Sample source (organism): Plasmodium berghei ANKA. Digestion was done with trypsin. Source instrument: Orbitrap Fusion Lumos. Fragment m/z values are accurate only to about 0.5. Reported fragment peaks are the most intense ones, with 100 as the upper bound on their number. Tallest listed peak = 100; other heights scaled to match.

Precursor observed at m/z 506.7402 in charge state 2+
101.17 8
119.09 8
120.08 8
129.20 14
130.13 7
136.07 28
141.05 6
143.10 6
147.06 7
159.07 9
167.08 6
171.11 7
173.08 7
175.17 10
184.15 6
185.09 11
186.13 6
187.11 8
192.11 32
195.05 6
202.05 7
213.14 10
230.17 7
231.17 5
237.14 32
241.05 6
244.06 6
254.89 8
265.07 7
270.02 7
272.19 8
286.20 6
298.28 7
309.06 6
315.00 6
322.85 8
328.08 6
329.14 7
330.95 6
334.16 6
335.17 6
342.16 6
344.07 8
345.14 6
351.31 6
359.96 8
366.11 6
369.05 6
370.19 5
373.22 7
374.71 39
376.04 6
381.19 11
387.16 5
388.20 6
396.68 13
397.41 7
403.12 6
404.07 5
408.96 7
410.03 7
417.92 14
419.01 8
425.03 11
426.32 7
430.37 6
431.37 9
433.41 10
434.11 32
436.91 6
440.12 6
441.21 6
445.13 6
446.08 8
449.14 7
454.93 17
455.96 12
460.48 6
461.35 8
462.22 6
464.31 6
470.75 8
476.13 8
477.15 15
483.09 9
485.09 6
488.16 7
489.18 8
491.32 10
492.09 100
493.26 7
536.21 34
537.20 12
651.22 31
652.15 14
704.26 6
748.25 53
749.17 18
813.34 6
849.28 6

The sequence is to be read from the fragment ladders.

Precursor m/z = 506.7402, charge = 2+, neutral mass = 1011.466 Da.

y ions read from the C-terminal end; the starting point is water plus a proton (19.018):
y1 175.17: +156.15 = R
y2 272.19: +97.02 = P
y3 373.22: +101.03 = T
y4 536.21: +162.99 = Y
y5 651.22: +115.01 = D
y6 748.25: +97.03 = P
y7 849.28: +101.03 = T
From the last y ion to the whole peptide (MH+): 163.19 = Y

The b-ion series, read from the N-terminus, with a start of 1.007 (one proton):
b2 265.07: +264.06 = a gap that fits T + Y (order open)
b4 477.15: +212.08 = a gap that fits D + P, or L/I + V (order open)

YTPDYTPR is the matched peptide, and its calculated mass is 1011.466 Da.

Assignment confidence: very high, 99%
Assignments: 175.17 (y1), 237.14 (a2), 265.07 (b2), 272.19 (y2), 334.16 (a3), 344.07 (b3-H2O), 373.22 (y3), 374.71 (y6++), 477.15 (b4), 536.21 (y4), 537.20 (y4 isotope), 651.22 (y5), 652.15 (y5 isotope), 748.25 (y6), 749.17 (y6 isotope), 849.28 (y7)